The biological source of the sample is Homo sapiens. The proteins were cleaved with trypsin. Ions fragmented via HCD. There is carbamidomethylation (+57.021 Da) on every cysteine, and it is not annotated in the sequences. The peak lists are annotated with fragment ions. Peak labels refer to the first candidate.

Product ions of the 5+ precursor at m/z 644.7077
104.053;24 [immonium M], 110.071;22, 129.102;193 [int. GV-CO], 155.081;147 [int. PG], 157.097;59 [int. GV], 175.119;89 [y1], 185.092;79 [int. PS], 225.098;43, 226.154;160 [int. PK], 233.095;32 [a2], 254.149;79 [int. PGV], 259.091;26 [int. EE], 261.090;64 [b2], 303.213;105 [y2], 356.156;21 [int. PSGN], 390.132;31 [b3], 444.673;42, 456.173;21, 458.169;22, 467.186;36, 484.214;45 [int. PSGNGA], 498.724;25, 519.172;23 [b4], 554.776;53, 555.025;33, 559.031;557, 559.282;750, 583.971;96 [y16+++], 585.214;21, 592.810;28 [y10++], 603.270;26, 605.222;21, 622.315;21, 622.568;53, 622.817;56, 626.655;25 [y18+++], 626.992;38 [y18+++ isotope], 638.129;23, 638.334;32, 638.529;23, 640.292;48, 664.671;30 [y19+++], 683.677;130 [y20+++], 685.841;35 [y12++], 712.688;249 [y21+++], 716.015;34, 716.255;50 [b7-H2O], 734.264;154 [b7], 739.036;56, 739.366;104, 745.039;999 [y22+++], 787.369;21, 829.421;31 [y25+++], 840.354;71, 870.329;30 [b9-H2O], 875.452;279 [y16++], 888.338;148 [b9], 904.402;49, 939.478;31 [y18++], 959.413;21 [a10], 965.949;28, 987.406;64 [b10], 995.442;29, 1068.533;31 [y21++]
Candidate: MEEESGAPGVPSGNGAPGPKGEGERPAQNEKR
Confidence: high, 90%
PTMs: none
Molecular formula: C131H211N43O50S
Calculated mass: 3218.5011 Da
Mass error: +0.3 ppm
Share of listed intensity explained: 61%
Protein match: Heterogeneous nuclear ribonucleoprotein M (HNRNPM, P52272)
Protein positions: 18-49
Observed mass: 3218.502 Da
Order not shown by the fragments: M1-E2, S5-A7, P8-G9, G15-A16, P17-K20, G21-E22, G23-E30